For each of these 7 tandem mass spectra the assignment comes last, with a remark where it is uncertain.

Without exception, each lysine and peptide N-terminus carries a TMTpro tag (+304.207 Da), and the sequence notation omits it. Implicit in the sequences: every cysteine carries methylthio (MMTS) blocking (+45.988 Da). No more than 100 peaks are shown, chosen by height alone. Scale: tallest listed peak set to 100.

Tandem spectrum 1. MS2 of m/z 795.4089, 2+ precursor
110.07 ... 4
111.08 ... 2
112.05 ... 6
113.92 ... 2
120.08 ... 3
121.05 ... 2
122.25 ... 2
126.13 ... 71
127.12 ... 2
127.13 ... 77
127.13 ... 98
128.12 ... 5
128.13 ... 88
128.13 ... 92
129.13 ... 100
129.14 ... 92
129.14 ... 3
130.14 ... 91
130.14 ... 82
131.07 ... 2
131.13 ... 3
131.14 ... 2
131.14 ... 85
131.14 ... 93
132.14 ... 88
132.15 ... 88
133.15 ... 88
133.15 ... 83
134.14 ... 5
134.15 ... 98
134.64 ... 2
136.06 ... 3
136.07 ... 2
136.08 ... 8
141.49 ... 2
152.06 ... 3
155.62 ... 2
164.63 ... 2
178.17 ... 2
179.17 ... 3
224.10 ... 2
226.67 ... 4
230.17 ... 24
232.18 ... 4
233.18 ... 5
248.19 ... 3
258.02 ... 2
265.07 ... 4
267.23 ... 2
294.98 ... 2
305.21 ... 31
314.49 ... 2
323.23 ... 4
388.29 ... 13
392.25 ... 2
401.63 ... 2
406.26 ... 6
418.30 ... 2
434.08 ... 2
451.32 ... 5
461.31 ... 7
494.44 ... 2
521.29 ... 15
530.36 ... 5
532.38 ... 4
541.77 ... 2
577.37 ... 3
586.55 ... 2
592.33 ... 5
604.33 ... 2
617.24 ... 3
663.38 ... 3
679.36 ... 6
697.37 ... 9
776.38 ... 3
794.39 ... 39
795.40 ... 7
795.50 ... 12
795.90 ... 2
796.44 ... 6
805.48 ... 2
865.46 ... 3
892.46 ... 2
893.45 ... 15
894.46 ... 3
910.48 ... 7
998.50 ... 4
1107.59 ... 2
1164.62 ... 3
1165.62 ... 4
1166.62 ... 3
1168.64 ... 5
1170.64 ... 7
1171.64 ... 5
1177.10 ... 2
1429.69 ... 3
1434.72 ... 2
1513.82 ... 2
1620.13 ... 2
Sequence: TDASDVKPC
Match confidence: very strong
Theoretical neutral mass: 1588.8086 Da
Error: -3.4 ppm
Protein's organism: Homo sapiens
Residues whose order the peaks leave open: D5-V6, P8-C9
Ions assigned: [(265.07, "y2"), (697.37, "y3"), (998.50, "y6"), (406.26, "b1"), (521.29, "b2"), (592.33, "b3"), (679.36, "b4"), (893.45, "b6"), (663.38, "b7++"), (776.38, "b5-H2O"), (865.46, "a6"), (305.21, "intact tag"), (126.13, "reporter"), (127.12, "reporter"), (127.13, "reporter"), (127.13, "reporter"), (128.12, "reporter"), (128.13, "reporter"), (128.13, "reporter"), (129.13, "reporter"), (129.14, "reporter"), (129.14, "reporter"), (130.14, "reporter"), (130.14, "reporter"), (131.13, "reporter"), (131.14, "reporter"), (131.14, "reporter"), (131.14, "reporter"), (132.14, "reporter"), (132.15, "reporter"), (133.15, "reporter"), (133.15, "reporter"), (134.14, "reporter"), (134.15, "reporter"), (894.46, "b6 M+1")]

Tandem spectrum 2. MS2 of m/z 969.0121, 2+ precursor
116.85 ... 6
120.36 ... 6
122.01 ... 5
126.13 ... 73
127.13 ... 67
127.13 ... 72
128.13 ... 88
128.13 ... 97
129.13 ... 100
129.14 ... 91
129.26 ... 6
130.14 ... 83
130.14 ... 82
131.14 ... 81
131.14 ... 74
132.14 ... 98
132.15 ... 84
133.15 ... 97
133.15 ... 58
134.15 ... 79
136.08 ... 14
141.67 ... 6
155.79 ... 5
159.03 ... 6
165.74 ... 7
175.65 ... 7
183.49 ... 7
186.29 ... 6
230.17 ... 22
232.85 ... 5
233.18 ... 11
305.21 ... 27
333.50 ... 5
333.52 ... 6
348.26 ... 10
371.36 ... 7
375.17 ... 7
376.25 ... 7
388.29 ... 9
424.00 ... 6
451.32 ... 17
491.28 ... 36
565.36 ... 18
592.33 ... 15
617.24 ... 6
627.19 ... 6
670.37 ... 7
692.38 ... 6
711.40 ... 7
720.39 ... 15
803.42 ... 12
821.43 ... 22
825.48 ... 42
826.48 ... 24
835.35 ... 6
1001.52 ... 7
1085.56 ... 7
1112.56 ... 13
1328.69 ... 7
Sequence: ADTQTYQPYNK
Match confidence: very strong
Theoretical neutral mass: 1936.0187 Da
Error: -4.7 ppm
Protein's organism: Homo sapiens
Residues whose order the peaks leave open: Y6-Q7, P8-Y9
Ions assigned: [(451.32, "y1"), (565.36, "y2"), (825.48, "y4"), (376.25, "b1"), (491.28, "b2"), (592.33, "b3"), (720.39, "b4"), (821.43, "b5"), (1112.56, "b7"), (711.40, "y3-NH3"), (1328.69, "y8-NH3"), (803.42, "b5-H2O"), (348.26, "a1"), (375.17, "internal PYN"), (136.08, "Y immonium"), (305.21, "intact tag"), (126.13, "reporter"), (127.13, "reporter"), (127.13, "reporter"), (128.13, "reporter"), (128.13, "reporter"), (129.13, "reporter"), (129.14, "reporter"), (130.14, "reporter"), (130.14, "reporter"), (131.14, "reporter"), (131.14, "reporter"), (132.14, "reporter"), (132.15, "reporter"), (133.15, "reporter"), (133.15, "reporter"), (134.15, "reporter"), (826.48, "y4 M+1")]

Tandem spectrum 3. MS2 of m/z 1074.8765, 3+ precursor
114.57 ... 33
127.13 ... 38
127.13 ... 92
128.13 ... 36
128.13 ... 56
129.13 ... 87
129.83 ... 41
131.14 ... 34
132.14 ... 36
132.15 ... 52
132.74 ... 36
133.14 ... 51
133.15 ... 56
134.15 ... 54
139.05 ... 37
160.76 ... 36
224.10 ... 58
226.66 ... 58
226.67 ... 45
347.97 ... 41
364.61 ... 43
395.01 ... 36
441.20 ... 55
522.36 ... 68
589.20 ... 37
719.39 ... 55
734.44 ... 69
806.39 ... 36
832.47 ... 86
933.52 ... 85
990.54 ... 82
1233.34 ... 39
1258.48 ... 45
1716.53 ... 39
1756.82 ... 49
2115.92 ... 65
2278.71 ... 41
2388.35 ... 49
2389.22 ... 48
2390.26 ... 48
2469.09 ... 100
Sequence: LEGDLTGPSVGVEVPDVELECPDAK
Match confidence: strong
Theoretical neutral mass: 3221.6333 Da
Error: -7.9 ppm
Protein's organism: Homo sapiens
Residues whose order the peaks leave open: L1-D4, P8-C21, P22-D23, A24-K25
Ions assigned: [(522.36, "y2"), (734.44, "y4"), (719.39, "b4"), (832.47, "b5"), (933.52, "b6"), (990.54, "b7"), (441.20, "internal EVPD"), (127.13, "reporter"), (127.13, "reporter"), (128.13, "reporter"), (128.13, "reporter"), (129.13, "reporter"), (131.14, "reporter"), (132.14, "reporter"), (132.15, "reporter"), (133.14, "reporter"), (133.15, "reporter"), (134.15, "reporter")]

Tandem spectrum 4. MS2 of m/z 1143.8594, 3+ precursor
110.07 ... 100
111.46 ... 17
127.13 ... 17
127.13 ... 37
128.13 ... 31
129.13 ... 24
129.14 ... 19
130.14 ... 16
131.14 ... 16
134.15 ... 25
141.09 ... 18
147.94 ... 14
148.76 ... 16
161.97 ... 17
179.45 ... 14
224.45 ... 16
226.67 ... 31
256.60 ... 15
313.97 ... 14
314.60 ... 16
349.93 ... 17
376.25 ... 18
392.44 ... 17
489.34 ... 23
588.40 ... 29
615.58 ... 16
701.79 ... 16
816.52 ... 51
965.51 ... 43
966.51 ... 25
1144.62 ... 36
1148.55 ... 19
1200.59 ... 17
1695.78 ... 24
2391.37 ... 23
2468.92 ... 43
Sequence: ALVLDCHYPEDEVGQEDEAESDIFSIR
Match confidence: weak
Ions assigned: [(376.25, "b1"), (489.34, "b2"), (588.40, "b3"), (816.52, "b5"), (965.51, "b6"), (1148.55, "y10-H2O"), (110.07, "H immonium"), (127.13, "reporter"), (127.13, "reporter"), (128.13, "reporter"), (129.13, "reporter"), (129.14, "reporter"), (130.14, "reporter"), (131.14, "reporter"), (134.15, "reporter")]

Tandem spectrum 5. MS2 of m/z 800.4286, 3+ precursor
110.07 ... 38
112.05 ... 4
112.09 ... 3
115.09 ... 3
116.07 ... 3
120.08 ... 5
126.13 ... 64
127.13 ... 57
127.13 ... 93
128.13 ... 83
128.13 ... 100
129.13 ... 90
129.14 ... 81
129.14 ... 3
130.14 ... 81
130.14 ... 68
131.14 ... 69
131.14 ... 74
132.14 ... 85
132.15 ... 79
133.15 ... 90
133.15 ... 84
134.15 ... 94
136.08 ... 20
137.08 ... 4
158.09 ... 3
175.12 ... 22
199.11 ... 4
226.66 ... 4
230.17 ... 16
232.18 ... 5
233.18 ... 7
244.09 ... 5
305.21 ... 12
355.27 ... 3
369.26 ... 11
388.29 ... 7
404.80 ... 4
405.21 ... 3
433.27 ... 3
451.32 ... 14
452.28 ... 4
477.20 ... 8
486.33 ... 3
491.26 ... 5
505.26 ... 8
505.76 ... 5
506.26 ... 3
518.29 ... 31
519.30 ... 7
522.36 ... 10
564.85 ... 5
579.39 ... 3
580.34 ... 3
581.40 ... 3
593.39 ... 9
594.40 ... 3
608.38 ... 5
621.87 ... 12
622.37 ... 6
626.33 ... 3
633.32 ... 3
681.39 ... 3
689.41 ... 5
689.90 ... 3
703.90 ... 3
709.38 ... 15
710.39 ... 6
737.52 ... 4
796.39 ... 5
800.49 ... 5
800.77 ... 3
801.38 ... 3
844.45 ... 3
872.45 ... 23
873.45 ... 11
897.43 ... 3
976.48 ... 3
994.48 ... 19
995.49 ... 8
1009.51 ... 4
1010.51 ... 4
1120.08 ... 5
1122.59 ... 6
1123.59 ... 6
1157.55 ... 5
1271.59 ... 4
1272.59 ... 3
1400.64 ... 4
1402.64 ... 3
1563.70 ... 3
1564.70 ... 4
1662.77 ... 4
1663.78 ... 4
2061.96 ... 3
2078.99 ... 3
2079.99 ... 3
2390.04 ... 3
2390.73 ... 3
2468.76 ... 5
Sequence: KVYENYPTYDLTER
Match confidence: very strong
Theoretical neutral mass: 2398.2666 Da
Error: -1.1 ppm
Protein's organism: Homo sapiens
Residues whose order the peaks leave open: T12-E13
Ions assigned: [(175.12, "y1"), (405.21, "y3"), (518.29, "y4"), (633.32, "y5"), (796.39, "y6"), (897.43, "y7"), (994.48, "y8"), (1157.55, "y9"), (1271.59, "y10"), (1400.64, "y11"), (1563.70, "y12"), (1662.77, "y13"), (737.52, "b1"), (369.26, "b1++"), (564.85, "b4++"), (621.87, "b5++"), (158.09, "y1-NH3"), (976.48, "y8-H2O"), (477.20, "internal PTYD"), (112.09, "R-NH3 immonium"), (136.08, "Y immonium"), (305.21, "intact tag"), (126.13, "reporter"), (127.13, "reporter"), (127.13, "reporter"), (128.13, "reporter"), (128.13, "reporter"), (129.13, "reporter"), (129.14, "reporter"), (129.14, "reporter"), (130.14, "reporter"), (130.14, "reporter"), (131.14, "reporter"), (131.14, "reporter"), (132.14, "reporter"), (132.15, "reporter"), (133.15, "reporter"), (133.15, "reporter"), (134.15, "reporter"), (137.08, "Y immonium M+1"), (519.30, "y4 M+1"), (622.37, "b5++ M+1"), (995.49, "y8 M+1"), (1272.59, "y10 M+1"), (1564.70, "y12 M+1"), (1663.78, "y13 M+1")]

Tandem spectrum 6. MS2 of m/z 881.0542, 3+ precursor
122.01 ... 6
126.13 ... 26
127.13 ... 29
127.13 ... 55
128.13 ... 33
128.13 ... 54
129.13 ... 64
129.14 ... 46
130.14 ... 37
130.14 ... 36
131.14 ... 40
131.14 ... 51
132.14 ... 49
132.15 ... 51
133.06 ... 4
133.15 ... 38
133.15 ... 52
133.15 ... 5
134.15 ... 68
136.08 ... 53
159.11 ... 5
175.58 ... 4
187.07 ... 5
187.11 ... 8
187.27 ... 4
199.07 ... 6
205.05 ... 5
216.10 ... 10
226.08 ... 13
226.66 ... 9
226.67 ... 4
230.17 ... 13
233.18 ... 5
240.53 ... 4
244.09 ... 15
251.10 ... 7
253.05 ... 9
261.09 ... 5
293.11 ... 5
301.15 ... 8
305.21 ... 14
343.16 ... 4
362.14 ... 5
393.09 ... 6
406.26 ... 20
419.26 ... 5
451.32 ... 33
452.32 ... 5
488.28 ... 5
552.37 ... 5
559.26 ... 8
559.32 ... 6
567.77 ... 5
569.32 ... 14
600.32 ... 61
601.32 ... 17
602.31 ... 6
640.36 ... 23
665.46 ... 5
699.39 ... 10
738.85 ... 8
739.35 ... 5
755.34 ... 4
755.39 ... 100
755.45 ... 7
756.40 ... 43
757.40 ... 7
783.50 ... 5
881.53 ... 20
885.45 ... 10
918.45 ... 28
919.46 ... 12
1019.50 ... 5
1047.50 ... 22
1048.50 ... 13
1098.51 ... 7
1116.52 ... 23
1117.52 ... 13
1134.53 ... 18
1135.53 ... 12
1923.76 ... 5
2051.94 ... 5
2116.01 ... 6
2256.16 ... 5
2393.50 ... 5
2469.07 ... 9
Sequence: TYADYESVNECMEGVCK
Match confidence: very strong
Theoretical neutral mass: 2640.1535 Da
Error: -4.8 ppm
Protein's organism: Homo sapiens
Residues whose order the peaks leave open: V8-M12, E13-G14
Ions assigned: [(451.32, "y1"), (600.32, "y2"), (699.39, "y3"), (885.45, "y5"), (406.26, "b1"), (569.32, "b2"), (640.36, "b3"), (755.39, "b4"), (918.45, "b5"), (1047.50, "b6"), (1134.53, "b7"), (1116.52, "b7-H2O"), (1019.50, "a6"), (159.11, "internal SV-CO"), (187.07, "internal AD"), (187.11, "internal SV"), (216.10, "internal NE-CO"), (226.08, "internal NE-H2O"), (244.09, "internal NE"), (261.09, "internal ME"), (293.11, "internal YE"), (301.15, "internal SVN"), (343.16, "internal VNE"), (393.09, "internal NEC"), (136.08, "Y immonium"), (305.21, "intact tag"), (126.13, "reporter"), (127.13, "reporter"), (127.13, "reporter"), (128.13, "reporter"), (128.13, "reporter"), (129.13, "reporter"), (129.14, "reporter"), (130.14, "reporter"), (130.14, "reporter"), (131.14, "reporter"), (131.14, "reporter"), (132.14, "reporter"), (132.15, "reporter"), (133.15, "reporter"), (133.15, "reporter"), (133.15, "reporter"), (134.15, "reporter"), (452.32, "y1 M+1"), (601.32, "y2 M+1"), (919.46, "b5 M+1"), (1048.50, "b6 M+1"), (1117.52, "b7-H2O M+1"), (1135.53, "b7 M+1")]

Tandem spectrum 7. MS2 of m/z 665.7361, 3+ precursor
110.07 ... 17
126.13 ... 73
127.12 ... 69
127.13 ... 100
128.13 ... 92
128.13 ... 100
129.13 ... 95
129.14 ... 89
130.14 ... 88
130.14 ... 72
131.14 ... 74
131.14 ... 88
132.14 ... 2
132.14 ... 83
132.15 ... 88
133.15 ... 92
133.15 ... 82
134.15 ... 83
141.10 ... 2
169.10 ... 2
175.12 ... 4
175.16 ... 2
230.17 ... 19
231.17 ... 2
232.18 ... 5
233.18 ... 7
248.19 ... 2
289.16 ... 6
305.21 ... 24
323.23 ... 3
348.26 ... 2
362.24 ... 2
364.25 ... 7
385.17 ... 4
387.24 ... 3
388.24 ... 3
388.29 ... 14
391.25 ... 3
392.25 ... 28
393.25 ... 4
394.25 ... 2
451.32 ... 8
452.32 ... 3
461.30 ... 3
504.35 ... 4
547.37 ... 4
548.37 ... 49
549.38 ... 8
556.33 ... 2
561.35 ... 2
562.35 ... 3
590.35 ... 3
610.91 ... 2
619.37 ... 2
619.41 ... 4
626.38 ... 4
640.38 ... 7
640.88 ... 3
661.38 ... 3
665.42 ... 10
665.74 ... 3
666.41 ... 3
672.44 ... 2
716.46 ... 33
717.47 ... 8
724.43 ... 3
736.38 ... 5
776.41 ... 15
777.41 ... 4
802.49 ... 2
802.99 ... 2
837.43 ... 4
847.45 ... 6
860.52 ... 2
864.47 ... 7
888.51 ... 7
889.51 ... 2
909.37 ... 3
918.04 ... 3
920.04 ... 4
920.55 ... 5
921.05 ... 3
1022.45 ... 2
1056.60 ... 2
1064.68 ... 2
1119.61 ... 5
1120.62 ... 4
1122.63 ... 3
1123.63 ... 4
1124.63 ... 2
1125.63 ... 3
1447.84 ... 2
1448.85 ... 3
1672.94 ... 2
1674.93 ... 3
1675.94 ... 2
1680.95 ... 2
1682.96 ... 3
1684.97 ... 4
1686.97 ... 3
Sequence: SPTADAKPAPK
Match confidence: very strong
Theoretical neutral mass: 1994.1982 Da
Error: -5.9 ppm
Protein's organism: Homo sapiens
Residues whose order the peaks leave open: P2-T3
Ions assigned: [(451.32, "y1"), (548.37, "y2"), (619.41, "y3"), (716.46, "y4"), (802.49, "y10++"), (392.25, "b1"), (590.35, "b3"), (661.38, "b4"), (776.41, "b5"), (847.45, "b6"), (640.38, "b7++"), (1447.84, "b9"), (724.43, "b9++"), (364.25, "a1"), (461.30, "a2"), (562.35, "a3"), (665.74, "precursor+++"), (385.17, "internal PTAD"), (619.37, "internal DAK"), (672.44, "internal AKPA"), (888.51, "internal PTADAK"), (305.21, "intact tag"), (126.13, "reporter"), (127.12, "reporter"), (127.13, "reporter"), (128.13, "reporter"), (128.13, "reporter"), (129.13, "reporter"), (129.14, "reporter"), (130.14, "reporter"), (130.14, "reporter"), (131.14, "reporter"), (131.14, "reporter"), (132.14, "reporter"), (132.14, "reporter"), (132.15, "reporter"), (133.15, "reporter"), (133.15, "reporter"), (134.15, "reporter"), (393.25, "b1 M+1"), (452.32, "y1 M+1"), (549.38, "y2 M+1"), (640.88, "b7++ M+1"), (717.47, "y4 M+1"), (777.41, "b5 M+1"), (802.99, "y10++ M+1"), (889.51, "internal PTADAK M+1"), (1448.85, "b9 M+1")]

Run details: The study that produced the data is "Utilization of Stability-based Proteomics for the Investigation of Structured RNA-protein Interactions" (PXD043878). The analysed material came from Homo sapiens. Recorded for this sample: strain: LNCaP; material: nuclear lysate. Digested with trypsin. MS2 spectra: HCD, acquired on Orbitrap Exploris 480.